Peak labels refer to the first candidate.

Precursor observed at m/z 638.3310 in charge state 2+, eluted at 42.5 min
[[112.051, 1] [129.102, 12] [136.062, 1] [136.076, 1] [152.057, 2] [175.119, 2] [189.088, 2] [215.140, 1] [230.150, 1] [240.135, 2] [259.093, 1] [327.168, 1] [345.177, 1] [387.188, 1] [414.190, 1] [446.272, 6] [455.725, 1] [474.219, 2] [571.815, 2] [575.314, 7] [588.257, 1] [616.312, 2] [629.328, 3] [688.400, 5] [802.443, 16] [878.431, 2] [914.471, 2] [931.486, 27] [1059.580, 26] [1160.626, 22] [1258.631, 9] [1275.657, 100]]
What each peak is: 1275.66 precursor; 931.49 y8; 1059.58 y9; 1160.63 y10; 802.44 y7; 575.31 y5; 446.27 y4; 688.40 y6; 629.33 precursor-H2O 2+; 175.12 y1; 189.09 a2; 474.22 b4; 571.82 y10-H2O 2+; 588.26 b5; 327.17 b3-H2O; 215.14 TL internal; 230.15 TK internal; 345.18 b3
Leading candidate: DTKENLEGTLR
Assignment confidence: 0.99
Other contenders: none
Mods: none | Formula: C52H90N16O21 | Mass error: +0.6 ppm | Share of listed intensity explained: 85% | Backbone bonds with an ion: 8 of 10 | Taxon: Homo sapiens | Precursor neutral mass: 1274.647 Da

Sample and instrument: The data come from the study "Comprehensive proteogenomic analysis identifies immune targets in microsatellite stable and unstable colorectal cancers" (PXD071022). Biological source: Homo sapiens. The peptides went into the measurement without being digested by a protease. Recorded on Orbitrap Ascend.